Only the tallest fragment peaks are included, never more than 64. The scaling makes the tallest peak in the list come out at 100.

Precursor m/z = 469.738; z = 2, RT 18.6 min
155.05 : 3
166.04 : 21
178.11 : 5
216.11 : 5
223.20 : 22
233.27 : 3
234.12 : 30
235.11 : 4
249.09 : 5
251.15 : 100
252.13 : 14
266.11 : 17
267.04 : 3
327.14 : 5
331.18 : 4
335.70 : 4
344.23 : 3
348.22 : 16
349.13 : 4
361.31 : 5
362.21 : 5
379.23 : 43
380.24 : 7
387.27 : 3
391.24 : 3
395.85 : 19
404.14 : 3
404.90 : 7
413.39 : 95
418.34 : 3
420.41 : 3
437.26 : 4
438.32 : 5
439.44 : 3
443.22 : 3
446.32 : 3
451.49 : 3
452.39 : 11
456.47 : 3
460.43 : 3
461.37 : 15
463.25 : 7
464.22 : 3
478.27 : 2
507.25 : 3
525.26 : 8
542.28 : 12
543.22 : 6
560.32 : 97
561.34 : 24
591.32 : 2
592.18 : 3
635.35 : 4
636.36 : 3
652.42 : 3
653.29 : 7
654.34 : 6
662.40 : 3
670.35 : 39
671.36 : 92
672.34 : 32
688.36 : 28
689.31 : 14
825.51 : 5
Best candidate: LHQPDNSK
Match probability: 0.99
Mods: none
Calculated mass: 937.4617 Da
Share of listed intensity explained: 69%
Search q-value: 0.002
Observed mass: 937.461 Da
Peptide ends: one end was not made by the enzyme
Residues the ladder does not order: S7-K8
Assignments: 223.20 is a_2; 234.12 is y_2; 251.15 is b_2; 331.18 is y_3-NH3; 348.22 is y_3; 361.31 is b_3-H2O; 379.23 is b_3; 380.24 is b_3+i; 413.39 is y_7^2; 463.25 is y_4; 464.22 is y_4+i; 542.28 is y_5-H2O; 560.32 is y_5; 561.34 is y_5+i; 591.32 is b_5; 671.36 is y_6-NH3; 672.34 is y_6-NH3+i; 688.36 is y_6; 689.31 is y_6+i

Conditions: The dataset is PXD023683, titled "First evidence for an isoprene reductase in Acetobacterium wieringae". Sample conditions: organism: enrichment culture (Acetobacterium wieringae and Comamonas sp.); material: cells; medium: H2/bicarbonate minimal medium; treatment: no isoprene; time: 10 days. For digestion, trypsin was used. Setup: Orbitrap Fusion Lumos, HCD. The fragment scans are low resolution (about ±0.5 m/z).